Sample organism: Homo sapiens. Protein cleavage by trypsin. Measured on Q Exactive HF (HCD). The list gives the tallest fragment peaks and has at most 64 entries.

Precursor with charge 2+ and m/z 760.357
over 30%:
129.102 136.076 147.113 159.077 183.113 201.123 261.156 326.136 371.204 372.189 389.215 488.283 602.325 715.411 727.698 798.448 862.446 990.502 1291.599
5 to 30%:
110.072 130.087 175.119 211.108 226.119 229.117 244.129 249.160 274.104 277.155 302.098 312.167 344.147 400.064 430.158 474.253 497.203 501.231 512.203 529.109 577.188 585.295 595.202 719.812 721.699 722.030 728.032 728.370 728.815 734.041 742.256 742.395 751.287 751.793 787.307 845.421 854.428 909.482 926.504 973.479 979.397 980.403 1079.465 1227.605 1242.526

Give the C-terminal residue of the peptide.
Lysine, i.e. K.

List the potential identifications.
EVDE(cam)QM(ox)LNVQNK [0.90]

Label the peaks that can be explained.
{"201.123": "a2+", "261.156": "y2+", "602.325": "y5+", "715.411": "y6+", "129.102": "y1-H2O+", "862.446": "y7+", "389.215": "y3+", "488.283": "y4+", "372.189": "y3-NH3+", "990.502": "y8+", "147.113": "y1+", "371.204": "y3-H2O+", "798.448": "y7-CH4SO+", "1291.599": "y10+", "326.136": "b3-H2O+", "973.479": "y8-NH3+", "211.108": "b2-H2O+", "302.098": "internal DE(cam)", "130.087": "y1-NH3+", "1242.526": "b10-NH3+", "274.104": "internal DE(cam)-CO", "1227.605": "y10-CH4SO+", "430.158": "internal DE(cam)Q", "244.129": "y2-NH3+", "229.117": "b2+", "585.295": "y5-NH3+", "512.203": "b4-H2O+", "577.188": "internal DE(cam)QM(ox)", "926.504": "y8-CH4SO+", "344.147": "b3+", "845.421": "y7-NH3+"}

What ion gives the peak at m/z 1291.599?
m/z 1291.599 is due to y10+, that is, the last 10 residues (DEQMLNVQNK), charge 1+.

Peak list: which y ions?
y1, y2, y3, y4, y5, y6, y7, y8 and y10.

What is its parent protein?
Tubulin beta-4B chain (TUBB4B, P68371), residues 325 to 336 (not unique: other genes encoding it, 3).